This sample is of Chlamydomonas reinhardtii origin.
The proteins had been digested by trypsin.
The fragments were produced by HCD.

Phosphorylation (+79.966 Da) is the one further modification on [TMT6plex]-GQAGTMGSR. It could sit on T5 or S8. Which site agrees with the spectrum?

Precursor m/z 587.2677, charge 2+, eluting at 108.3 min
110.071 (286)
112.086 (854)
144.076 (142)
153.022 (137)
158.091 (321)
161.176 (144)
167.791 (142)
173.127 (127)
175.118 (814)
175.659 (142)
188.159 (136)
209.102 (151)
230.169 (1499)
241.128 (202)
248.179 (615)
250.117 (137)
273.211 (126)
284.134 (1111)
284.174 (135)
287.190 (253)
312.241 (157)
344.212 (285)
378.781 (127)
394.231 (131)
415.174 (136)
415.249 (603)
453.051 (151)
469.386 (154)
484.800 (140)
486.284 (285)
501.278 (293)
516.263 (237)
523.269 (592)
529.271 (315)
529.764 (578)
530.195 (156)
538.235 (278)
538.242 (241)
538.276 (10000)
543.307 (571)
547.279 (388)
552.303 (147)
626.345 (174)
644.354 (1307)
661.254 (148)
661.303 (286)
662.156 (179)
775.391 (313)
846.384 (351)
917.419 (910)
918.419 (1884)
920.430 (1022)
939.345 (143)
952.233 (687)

There is a fit between b5 at 644.354 and b6 at 775.391 and S8, and none between b5 at 644.354 and b6 at 775.391 and T5. S8 is the modified position, so the peptide reads [TMT6plex]-GQAGTMGS[Phospho]R.

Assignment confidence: very strong, 98%
Identified fragments:
175.118	y1
287.190	b1
415.249	b2
486.284	b3
543.307	b4
644.354	b5
775.391	b6
158.091	y1-17
661.303	y7-98
626.345	b5-18
538.276	prec-98^2
112.086	immonium R-17
230.169	tag ion